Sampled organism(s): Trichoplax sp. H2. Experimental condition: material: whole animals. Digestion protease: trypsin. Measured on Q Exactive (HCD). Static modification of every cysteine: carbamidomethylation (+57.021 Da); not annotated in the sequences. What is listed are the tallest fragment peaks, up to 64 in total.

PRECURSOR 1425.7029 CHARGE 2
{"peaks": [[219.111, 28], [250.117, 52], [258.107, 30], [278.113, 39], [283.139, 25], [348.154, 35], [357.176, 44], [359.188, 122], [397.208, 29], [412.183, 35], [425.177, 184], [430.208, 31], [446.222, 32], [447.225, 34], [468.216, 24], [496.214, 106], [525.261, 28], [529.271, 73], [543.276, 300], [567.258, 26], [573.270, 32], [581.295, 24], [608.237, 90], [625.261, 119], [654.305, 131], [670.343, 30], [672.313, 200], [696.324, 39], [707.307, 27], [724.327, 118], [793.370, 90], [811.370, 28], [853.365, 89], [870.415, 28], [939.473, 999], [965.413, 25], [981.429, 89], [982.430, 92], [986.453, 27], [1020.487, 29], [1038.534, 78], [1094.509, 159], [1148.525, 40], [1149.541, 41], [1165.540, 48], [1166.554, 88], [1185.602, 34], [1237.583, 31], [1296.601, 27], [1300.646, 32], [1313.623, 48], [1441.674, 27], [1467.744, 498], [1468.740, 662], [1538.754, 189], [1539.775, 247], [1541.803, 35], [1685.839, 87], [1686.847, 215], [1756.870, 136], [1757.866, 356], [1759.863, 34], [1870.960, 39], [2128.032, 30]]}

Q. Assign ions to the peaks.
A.
219.11 → internal-FA
250.12 → a2
258.11 → internal-EQ
278.11 → b2
283.14 → internal-PAN
348.15 → internal-FAE
357.18 → internal-VEQ
359.19 → y3
425.18 → b3
430.21 → internal-PANF
446.22 → y4
496.21 → b4
525.26 → y5-H2O
529.27 → internal-PANFV
543.28 → y5
608.24 → b5-NH3
625.26 → b5
654.31 → y6-H2O
672.31 → y6
707.31 → b6-NH3
724.33 → b6
853.37 → b7
870.42 → y17-NH3^2
939.47 → y9
981.43 → b8
982.43 → b8 M+1
1038.53 → y10
1094.51 → b9
1148.53 → b10-NH3
1165.54 → b10
1185.60 → y11
1467.74 → y14
1468.74 → y14 M+1
1538.75 → y15
1685.84 → y16
1756.87 → y17

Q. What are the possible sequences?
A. NYFAEVEQIAFAPANFVPGIEPSPDK - firm

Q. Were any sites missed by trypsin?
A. No missed cleavages.

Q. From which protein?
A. Catalase (TRIADDRAFT_63434, B3SC13, Trichoplax adhaerens), residues 322 to 347.